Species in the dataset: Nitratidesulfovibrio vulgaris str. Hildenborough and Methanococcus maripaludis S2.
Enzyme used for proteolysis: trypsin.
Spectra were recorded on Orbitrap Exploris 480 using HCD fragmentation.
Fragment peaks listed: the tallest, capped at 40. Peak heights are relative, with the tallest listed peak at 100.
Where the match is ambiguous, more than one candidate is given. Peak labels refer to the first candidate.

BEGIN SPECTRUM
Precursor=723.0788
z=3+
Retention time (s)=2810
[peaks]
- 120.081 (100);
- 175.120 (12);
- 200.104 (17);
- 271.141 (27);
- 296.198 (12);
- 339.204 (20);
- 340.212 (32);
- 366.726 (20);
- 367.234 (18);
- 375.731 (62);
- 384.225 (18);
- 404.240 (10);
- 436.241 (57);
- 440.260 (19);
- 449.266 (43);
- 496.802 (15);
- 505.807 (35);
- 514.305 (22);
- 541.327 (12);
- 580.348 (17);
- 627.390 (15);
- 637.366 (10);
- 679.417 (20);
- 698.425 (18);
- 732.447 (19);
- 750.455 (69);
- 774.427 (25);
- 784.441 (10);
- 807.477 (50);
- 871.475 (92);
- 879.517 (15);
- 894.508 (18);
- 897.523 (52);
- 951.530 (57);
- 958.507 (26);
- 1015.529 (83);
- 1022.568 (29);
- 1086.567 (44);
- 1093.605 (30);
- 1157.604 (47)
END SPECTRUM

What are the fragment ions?
175.120: y1 +R
774.427: y6
871.475: y7 +P
436.241: y7^2+
958.507: y8 +S
1015.529: y9 +G
1086.567: y10 +A
1157.604: y11 +A
200.104: b2 +QA
271.141: b3 +A
384.225: b4 +I
580.348: b6 +PV
679.417: b7 +V
750.455: b8 +A
897.523: b9 +F
807.477: y7-CH4SO
404.240: y7-CH4SO^2+
894.508: y8-CH4SO
951.530: y9-CH4SO
1022.568: y10-CH4SO
1093.605: y11-CH4SO
732.447: b8-H2O
879.517: b9-H2O
296.198: internal PVV
367.234: internal PVVA
514.305: internal PVVAF
627.390: internal PVVAFI
120.081: imm(F)

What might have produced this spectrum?
QAAIPVVAFIAAGSPPM[Oxidation]ILER (90%)